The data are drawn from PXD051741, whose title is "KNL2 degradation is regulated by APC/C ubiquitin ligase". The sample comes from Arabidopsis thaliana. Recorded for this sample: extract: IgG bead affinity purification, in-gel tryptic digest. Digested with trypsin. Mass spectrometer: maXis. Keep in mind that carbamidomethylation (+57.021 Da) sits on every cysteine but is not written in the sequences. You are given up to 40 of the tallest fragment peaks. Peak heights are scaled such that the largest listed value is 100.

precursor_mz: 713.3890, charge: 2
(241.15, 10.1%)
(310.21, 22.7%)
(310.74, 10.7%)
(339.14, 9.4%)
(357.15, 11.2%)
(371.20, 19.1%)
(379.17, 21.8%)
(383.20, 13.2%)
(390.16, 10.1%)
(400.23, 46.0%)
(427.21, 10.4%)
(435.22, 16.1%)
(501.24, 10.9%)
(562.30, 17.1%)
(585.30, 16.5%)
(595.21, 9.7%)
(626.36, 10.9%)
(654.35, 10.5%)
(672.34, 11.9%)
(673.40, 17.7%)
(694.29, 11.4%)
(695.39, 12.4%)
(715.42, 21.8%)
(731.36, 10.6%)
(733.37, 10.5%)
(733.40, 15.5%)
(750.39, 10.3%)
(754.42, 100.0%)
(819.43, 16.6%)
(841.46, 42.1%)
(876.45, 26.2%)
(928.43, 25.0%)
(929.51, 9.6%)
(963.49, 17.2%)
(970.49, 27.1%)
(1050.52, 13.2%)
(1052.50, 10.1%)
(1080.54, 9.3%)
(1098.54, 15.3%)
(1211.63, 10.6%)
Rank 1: LTIQESPGTVPAGR
Confidence in the match: 90%
Chemical formula: C61H104N18O21
Calculated monoisotopic mass: 1424.7623 Da
Precursor error: +0.8 ppm
Intensity explained: 43%
Cleavages seen: 6 of 13
Observed mass: 1424.763 Da
Assignments: 310.21 (b3-H2O), 383.20 (y4-NH3), 400.23 (y4), 654.35 (b6-H2O), 672.34 (b6), 754.42 (y8), 841.46 (y9), 970.49 (y10), 1080.54 (y11-H2O), 1098.54 (y11), 1211.63 (y12)